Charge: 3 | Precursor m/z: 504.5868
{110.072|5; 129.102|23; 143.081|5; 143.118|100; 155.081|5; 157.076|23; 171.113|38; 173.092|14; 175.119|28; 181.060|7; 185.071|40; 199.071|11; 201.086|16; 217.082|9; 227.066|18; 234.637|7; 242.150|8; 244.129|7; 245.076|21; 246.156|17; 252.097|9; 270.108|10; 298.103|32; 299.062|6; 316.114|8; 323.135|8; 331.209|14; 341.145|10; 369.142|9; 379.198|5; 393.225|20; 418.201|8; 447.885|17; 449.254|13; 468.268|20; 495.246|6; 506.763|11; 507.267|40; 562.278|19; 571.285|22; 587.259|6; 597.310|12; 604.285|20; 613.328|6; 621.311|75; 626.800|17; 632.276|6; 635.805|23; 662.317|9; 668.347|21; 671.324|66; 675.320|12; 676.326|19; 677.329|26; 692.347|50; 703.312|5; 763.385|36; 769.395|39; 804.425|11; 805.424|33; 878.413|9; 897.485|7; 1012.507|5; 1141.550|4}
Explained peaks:
mz,ion
110.072,Imm-H
143.118,a2
155.081,internal TA-H2O
171.113,b2
173.092,internal TA
175.119,y1
201.086,internal AE
217.082,internal ED-CO
227.066,internal ED-H2O
234.637,y4(2+)
242.150,b3
244.129,internal DK
245.076,internal ED
331.209,y3
447.885,y12(3+)
468.268,y4
506.763,y9(2+)
562.278,y10-H2O(2+)
571.285,y10(2+)
597.310,y5
626.800,y11-H2O(2+)
635.805,y11(2+)
662.317,y12-H2O(2+)
668.347,y6
671.324,y12(2+)
769.395,y7
897.485,y8
1141.550,y10
Rank 1: GLAEEDKTAEHGVR
Match confidence: 0.99
Modifications: none; Calculated mass: 1510.7376 Da; Mass error: +0.7 ppm; Matched intensity: 48%; Cleavages seen: 11 of 13; Precursor neutral mass: 1510.739 Da

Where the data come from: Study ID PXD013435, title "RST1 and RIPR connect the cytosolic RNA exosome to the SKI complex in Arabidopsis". In terms of species, the sample is from Arabidopsis thaliana. Digestion was done with trypsin. Spectra from Q Exactive.